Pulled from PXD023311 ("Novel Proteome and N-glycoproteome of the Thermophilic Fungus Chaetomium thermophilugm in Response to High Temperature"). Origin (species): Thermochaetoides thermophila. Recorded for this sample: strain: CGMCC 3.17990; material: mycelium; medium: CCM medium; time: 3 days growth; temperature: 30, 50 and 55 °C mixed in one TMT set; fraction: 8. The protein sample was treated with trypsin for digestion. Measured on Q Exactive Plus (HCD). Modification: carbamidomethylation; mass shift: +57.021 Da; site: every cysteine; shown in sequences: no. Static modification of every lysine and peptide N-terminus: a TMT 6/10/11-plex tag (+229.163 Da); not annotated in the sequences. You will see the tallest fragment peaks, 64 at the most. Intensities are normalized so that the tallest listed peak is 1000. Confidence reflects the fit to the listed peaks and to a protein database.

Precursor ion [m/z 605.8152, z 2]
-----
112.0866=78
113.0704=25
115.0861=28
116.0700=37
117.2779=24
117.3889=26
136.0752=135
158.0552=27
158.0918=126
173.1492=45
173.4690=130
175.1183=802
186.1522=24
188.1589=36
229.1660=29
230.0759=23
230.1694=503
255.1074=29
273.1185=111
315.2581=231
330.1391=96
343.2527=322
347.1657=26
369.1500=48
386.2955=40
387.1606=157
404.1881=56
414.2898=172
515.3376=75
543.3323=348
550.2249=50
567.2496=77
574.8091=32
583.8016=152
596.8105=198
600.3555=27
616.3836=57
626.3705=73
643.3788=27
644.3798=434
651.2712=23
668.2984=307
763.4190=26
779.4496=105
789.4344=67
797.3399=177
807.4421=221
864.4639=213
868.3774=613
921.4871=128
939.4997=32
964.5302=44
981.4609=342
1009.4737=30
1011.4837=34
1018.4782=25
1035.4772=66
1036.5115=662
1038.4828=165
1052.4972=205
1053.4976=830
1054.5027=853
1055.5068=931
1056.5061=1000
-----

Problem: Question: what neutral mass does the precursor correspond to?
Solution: A neutral mass of 1209.616 Da follows from (m/z − 1.00728) × 2.

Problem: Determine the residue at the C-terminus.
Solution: Arginine [R].

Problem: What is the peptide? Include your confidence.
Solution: LAETYGGDR
Est. probability: 99%

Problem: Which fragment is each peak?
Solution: 112.0866 R-NH3 immonium | 136.0752 Y immonium | 158.0918 y1-NH3 | 175.1183 y1 | 230.0759 int GGD | 230.1694 whole tag | 273.1185 y2-NH3 | 315.2581 a1 | 330.1391 y3-NH3 | 343.2527 b1 | 347.1657 y3 | 386.2955 a2 | 387.1606 y4-NH3 | 404.1881 y4 | 414.2898 b2 | 515.3376 a3 | 543.3323 b3 | 550.2249 y5-NH3 | 567.2496 y5 | 596.8105 precursor-H2O^2 | 616.3836 a4 | 626.3705 b4-H2O | 644.3798 b4 | 651.2712 y6-NH3 | 668.2984 y6 | 779.4496 a5 | 789.4344 b5-H2O | 797.3399 y7 | 807.4421 b5 | 864.4639 b6 | 868.3774 y8 | 921.4871 b7 | 1036.5115 b8

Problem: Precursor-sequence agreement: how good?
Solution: Theory gives m/z 605.8169; the error is then -2.8 ppm.

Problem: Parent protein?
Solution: 2-oxoisovalerate dehydrogenase subunit beta, mitochondrial (CTHT_0041430, P9WF02, Chaetomium thermophilum), residues 125 to 133.

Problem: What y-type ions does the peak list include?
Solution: y1, y3, y4, y5, y6, y7 and y8.

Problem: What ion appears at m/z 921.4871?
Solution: m/z 921.4871 is assigned as b7, that is, the first 7 residues (LAETYGG), charge 1+.